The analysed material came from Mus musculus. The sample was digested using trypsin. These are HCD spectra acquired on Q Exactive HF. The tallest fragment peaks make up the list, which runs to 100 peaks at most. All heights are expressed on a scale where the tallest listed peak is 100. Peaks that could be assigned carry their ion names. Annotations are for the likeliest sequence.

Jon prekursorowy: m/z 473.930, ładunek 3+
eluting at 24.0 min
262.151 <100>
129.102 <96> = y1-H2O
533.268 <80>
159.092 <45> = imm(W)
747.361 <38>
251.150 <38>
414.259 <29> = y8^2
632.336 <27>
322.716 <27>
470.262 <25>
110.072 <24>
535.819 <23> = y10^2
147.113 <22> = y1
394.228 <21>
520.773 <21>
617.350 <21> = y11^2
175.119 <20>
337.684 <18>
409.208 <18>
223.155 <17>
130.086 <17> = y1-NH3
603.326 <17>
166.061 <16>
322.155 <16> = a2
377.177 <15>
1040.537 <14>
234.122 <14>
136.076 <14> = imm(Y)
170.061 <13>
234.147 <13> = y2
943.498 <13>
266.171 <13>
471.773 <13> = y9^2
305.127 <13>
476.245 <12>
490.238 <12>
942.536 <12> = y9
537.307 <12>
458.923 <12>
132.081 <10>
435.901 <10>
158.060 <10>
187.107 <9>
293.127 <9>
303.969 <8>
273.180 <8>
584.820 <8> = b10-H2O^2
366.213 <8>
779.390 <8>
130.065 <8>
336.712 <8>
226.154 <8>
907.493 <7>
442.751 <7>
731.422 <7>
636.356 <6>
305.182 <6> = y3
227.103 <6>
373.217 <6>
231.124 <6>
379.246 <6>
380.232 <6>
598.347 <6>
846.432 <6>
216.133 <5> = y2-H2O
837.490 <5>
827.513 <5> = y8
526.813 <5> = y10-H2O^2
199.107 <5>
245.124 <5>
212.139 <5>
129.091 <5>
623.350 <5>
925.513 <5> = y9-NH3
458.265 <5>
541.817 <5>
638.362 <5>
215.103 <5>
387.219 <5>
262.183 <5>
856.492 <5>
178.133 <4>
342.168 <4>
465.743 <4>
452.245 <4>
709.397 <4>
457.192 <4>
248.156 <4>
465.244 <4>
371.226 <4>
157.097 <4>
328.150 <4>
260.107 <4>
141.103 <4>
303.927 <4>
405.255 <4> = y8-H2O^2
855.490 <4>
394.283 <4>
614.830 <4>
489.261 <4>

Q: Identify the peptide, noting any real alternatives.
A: WYKDGRPLVASK
Probability correct: 98%
Not ruled out: none found
Looks chimeric with: LHKPPVDVGVDSR/3 at m/z 473.60, with y1 175.119, b2 251.150, y2 262.151, y3 377.177, b3 379.246, y4 476.245, y5 533.268, y6 632.336, y7 747.361, y8 846.432, y10 1040.537